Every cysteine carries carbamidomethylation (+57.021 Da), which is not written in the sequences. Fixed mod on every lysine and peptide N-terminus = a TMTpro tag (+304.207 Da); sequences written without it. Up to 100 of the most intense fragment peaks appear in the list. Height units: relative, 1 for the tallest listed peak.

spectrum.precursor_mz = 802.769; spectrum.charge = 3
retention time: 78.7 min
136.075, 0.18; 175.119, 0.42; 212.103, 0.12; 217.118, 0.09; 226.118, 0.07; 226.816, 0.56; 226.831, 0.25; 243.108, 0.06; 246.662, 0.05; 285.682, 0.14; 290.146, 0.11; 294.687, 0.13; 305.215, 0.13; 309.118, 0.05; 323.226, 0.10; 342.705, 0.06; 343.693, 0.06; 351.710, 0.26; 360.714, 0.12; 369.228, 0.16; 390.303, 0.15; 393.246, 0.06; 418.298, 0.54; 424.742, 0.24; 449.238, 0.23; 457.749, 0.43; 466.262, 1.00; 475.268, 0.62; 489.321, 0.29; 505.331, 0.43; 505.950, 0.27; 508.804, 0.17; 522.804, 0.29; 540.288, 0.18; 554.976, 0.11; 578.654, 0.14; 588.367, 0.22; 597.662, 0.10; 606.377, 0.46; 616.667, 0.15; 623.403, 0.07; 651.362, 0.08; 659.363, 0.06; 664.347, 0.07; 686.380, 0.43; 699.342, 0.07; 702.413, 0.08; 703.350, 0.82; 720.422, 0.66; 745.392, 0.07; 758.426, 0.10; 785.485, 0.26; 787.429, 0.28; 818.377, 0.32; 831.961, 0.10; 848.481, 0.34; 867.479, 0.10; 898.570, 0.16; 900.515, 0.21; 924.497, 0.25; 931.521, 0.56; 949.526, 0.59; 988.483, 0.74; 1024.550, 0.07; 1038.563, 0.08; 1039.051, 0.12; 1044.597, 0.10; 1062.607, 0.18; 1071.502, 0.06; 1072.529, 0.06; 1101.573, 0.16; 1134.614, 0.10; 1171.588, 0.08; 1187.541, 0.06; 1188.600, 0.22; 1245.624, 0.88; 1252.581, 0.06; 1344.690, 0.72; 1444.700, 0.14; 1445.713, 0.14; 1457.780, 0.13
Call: ISTNQTIVGSLGLDYHLDR
ID confidence: almost certain, 99%
Lower-ranked matches: none found
Modifications: only the fixed ones; Elemental formula: C99[13C]7H173N27[15N]2O34; Calculated mass: 2405.2875 Da; Backbone bonds with an ion: 16 of 18; Protein: Uncharacterized protein (Bd2533, Q6MK77); Species: Bdellovibrio bacteriovorus; Neutral mass: 2405.285 Da; Residues the ladder does not order: G12-L13, H16-L17
Fragment annotation:
136.075 imm Y
175.119 y1
243.108 int(NQ)
290.146 y2
305.215 whole tag
390.303 a1
418.298 b1
505.331 b2
540.288 y4
588.367 b3-H2O
606.377 b3
702.413 b4-H2O
703.350 y5
720.422 b4
818.377 y6
848.481 b5
931.521 b6-H2O
949.526 b6
988.483 y8
1044.597 b7-H2O
1062.607 b7
1101.573 y9
1188.600 y10
1245.624 y11
1344.690 y12
1457.780 y13

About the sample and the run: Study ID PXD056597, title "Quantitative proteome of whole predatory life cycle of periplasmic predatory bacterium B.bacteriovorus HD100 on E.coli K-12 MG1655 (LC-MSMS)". The sample was sourced from Bdellovibrio bacteriovorus HD100. Conditions of this sample: strain: HD100 and K-12 MG1655; material: cell pellet; genotype: wild type; medium: Ca/HEPES buffer. The proteins underwent trypsin digestion. Instrument used: Orbitrap Fusion Lumos.